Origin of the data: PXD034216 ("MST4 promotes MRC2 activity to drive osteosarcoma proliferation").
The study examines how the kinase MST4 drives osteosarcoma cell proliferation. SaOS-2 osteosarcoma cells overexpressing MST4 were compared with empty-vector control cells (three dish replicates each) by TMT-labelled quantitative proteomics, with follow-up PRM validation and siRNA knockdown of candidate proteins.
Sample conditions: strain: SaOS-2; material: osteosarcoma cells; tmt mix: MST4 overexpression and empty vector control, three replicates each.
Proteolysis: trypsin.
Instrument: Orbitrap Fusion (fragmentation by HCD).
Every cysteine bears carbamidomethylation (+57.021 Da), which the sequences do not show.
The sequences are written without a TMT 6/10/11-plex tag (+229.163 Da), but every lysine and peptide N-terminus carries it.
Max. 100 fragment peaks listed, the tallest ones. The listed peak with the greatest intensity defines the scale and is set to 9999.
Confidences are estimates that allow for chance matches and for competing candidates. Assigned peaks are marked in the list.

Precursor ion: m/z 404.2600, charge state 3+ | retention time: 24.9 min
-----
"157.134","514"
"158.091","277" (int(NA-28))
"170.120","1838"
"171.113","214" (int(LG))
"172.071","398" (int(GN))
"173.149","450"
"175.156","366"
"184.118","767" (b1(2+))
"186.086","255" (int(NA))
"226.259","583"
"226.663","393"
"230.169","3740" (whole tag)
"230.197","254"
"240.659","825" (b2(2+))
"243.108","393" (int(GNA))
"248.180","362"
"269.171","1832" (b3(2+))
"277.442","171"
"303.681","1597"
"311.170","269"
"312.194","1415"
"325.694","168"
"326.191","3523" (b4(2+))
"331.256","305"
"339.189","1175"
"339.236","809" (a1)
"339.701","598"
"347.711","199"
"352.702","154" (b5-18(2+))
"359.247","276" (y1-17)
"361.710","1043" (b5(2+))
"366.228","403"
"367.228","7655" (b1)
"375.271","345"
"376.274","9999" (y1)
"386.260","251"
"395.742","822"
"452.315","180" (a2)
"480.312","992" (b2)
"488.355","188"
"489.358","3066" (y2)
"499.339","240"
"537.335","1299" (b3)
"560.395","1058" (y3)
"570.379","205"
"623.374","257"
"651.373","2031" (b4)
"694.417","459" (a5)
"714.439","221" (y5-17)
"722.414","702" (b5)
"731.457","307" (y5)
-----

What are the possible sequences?
* HLGNAIK, 0.99

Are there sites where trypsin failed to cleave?
There are none.

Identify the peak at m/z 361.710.
The ion observed at m/z 361.710 is b5(2+). It represents the first 5 residues (HLGNA), charge 2+.

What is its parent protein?
Nuclear pore complex protein Nup88 (NUP88, Q99567), residues 674 to 680.